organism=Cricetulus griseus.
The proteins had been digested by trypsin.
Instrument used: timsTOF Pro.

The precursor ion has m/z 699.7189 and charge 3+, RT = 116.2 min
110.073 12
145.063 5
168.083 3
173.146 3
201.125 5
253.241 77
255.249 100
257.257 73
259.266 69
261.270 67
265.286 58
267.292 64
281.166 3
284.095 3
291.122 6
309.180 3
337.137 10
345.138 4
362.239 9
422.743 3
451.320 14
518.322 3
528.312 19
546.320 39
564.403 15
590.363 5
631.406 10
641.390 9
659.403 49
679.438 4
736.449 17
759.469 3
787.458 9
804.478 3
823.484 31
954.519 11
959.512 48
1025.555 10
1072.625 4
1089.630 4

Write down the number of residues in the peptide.
Length: 15 residues.

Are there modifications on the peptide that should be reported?
Yes. To report: a TMTpro tag on the N-terminus and a TMTpro tag on K15.

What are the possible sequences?
(+304.21)-GPSLQGDLAMSGDIK(+304.21)
How sure: 99%

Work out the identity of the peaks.
659.40 b4, 959.51 b7, 546.32 b3, 823.48 y5, 528.31 b3-18, 736.45 y4, 564.40 y2, 451.32 y1, 954.52 y6, 631.41 a4, 1025.56 y7, 787.46 b5, 641.39 b4-18, 362.24 b1, 679.44 y3, 759.47 a5, 518.32 a3

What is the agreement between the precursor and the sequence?
Theoretical m/z 699.7217; mass error -4.0 ppm.

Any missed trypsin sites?
Missed sites: 0.